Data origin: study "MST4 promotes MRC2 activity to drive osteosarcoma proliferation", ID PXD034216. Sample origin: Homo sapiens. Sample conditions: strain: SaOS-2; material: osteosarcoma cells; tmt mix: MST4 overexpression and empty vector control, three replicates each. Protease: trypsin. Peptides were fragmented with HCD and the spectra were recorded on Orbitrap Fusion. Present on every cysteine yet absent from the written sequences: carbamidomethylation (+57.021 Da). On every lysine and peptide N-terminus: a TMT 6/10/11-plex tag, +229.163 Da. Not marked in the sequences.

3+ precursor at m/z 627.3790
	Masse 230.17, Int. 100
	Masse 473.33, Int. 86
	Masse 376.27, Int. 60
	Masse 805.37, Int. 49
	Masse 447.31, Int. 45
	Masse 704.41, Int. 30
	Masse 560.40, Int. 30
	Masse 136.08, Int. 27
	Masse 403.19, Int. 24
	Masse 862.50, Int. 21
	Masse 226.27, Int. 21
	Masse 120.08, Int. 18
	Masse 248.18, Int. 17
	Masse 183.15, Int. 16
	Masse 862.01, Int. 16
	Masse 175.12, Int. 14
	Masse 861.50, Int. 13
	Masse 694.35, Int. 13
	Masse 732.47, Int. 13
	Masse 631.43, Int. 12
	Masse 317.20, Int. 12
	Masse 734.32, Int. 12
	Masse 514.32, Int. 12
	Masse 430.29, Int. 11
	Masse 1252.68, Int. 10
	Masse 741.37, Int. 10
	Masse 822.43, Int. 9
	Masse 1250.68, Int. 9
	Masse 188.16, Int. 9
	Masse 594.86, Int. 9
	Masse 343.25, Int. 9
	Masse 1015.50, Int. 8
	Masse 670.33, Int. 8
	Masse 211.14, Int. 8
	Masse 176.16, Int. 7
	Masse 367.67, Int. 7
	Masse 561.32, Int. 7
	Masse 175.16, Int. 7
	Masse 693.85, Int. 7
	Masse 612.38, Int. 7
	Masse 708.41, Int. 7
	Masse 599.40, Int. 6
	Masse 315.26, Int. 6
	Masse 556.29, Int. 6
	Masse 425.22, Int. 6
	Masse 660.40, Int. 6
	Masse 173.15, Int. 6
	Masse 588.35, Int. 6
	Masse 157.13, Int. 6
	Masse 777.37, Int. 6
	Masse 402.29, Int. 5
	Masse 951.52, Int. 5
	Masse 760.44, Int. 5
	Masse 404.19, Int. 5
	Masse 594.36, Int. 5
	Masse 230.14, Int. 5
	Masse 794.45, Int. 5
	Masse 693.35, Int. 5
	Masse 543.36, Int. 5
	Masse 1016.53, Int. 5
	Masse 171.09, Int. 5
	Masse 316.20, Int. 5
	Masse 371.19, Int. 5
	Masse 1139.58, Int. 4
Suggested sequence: SIMFNLKDPK (prob. 50%) / SLMFNLKDPK (prob. 50%)
Leucine and isoleucine cannot be told apart here.
Peak labels (first sequence): {"120.08": "imm. F", "230.17": "cleaved tag", "317.20": "b1", "376.27": "y1", "402.29": "a2", "430.29": "b2", "473.33": "y2", "561.32": "b3", "588.35": "y3", "660.40": "y7^2", "704.41": "b8^2", "822.43": "b5"}